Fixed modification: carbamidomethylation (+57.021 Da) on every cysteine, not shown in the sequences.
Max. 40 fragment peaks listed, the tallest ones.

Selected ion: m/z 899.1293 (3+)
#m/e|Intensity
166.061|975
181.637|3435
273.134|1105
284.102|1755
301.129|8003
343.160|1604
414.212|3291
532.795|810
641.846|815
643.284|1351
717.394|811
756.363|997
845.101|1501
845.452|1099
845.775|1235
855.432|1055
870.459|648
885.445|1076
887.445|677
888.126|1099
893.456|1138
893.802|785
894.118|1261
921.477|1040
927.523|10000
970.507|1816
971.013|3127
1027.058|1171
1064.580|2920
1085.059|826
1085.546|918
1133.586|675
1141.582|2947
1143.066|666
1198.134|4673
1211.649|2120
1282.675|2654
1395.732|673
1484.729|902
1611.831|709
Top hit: YHLNDIVTEQSIAFHPLTAEQLR, probability 0.99
Molecular formula: C121H187N33O37
Explained intensity: 73%
Bonds covered: 11 of 22
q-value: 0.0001
Precursor neutral mass: 2694.366 Da
Fragment assignments: 717.394: y6, 927.523: y8, 1064.580: y9, 532.795: y9++, 1211.649: y10, 1282.675: y11, 641.846: y11++, 870.459: y15++, 970.507: y17++, 1027.058: y18++, 1141.582: y20++, 1198.134: y21++, 301.129: b2, 414.212: b3, 643.284: b5, 756.363: b6, 855.432: b7, 1484.729: b13, 273.134: a2, 893.456: p-NH3+++, 343.160: internal LND, 971.013: y17++ isotope

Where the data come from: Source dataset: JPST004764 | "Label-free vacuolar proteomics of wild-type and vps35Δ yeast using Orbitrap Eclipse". In terms of species, the sample is from Saccharomyces cerevisiae. Conditions of this sample: strain: BY4741; material: isolated vacuoles; genotype: vps35 deletion; time: stationary phase. The proteins had been digested by trypsin. Measured on Orbitrap Eclipse (HCD).